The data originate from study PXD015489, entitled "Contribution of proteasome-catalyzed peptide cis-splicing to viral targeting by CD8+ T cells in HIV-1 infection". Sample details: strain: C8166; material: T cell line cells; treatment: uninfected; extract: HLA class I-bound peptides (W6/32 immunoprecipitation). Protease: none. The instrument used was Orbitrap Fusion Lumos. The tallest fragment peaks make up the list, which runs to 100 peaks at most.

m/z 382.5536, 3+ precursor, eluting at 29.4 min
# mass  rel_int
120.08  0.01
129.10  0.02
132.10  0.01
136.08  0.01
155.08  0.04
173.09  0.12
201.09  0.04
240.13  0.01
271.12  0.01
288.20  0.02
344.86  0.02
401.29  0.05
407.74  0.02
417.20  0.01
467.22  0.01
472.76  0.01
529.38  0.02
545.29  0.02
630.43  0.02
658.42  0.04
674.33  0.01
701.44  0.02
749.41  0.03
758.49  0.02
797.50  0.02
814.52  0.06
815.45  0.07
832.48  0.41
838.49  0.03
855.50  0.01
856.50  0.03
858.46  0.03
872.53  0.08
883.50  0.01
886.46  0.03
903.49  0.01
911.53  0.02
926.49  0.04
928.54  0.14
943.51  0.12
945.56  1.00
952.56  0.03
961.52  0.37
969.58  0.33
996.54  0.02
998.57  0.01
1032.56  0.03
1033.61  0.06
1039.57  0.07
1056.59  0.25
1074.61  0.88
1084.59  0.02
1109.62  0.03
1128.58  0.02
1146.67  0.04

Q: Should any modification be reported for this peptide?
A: Negative.

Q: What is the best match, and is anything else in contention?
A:
1. AEMREKLRL (99%)

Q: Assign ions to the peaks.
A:
132.10: y1
173.09: a2
201.09: b2
288.20: y2
401.29: y3
529.38: y4
545.29: int MREK
658.42: y5
797.50: y6-NH3
814.52: y6
928.54: y7-NH3
945.56: y7
996.54: b8-H2O
1074.61: y8

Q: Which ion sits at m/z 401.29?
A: m/z 401.29: y3, the last 3 residues (LRL), charge 1+.

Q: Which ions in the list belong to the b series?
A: b2.

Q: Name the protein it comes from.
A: Protein FAM193A (FAM193A, P78312), residues 812 to 820.